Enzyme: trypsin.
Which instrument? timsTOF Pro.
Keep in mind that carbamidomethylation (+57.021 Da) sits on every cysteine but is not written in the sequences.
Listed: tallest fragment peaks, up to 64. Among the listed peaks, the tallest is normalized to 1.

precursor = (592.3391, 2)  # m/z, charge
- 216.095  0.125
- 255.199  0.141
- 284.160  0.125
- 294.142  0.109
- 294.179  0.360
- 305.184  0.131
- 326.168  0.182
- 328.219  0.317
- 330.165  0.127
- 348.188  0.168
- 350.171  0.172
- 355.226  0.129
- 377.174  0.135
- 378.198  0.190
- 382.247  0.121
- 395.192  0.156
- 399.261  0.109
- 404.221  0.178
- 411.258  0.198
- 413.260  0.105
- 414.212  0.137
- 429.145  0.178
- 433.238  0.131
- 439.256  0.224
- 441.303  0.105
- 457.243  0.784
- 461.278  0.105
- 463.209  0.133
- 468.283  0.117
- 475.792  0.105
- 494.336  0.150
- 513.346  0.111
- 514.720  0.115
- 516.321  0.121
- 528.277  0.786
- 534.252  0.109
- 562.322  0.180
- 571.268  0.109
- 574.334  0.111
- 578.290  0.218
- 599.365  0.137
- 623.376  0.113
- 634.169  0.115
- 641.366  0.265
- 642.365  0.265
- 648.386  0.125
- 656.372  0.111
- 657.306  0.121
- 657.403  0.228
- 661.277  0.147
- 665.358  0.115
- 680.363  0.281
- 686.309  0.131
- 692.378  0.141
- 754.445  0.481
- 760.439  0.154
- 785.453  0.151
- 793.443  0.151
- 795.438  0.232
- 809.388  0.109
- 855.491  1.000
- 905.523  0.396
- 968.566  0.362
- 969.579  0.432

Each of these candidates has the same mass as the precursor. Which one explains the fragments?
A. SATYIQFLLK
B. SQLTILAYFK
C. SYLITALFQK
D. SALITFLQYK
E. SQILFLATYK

Best fit: B
Matching the b and y ions to the spectrum gives 0 for A, 8 for B, 0 for C, 0 for D and 3 for E.

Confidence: 99%
Peaks accounted for: [(216.095, "b2"), (294.179, "y2"), (328.219, "int(LTI)"), (348.188, "int(LAY)"), (399.261, "int(TILA)"), (441.303, "int(LTIL)"), (457.243, "y3"), (475.792, "y8-H2O^2"), (528.277, "y4"), (641.366, "y5"), (754.445, "y6"), (855.491, "y7"), (968.566, "y8")]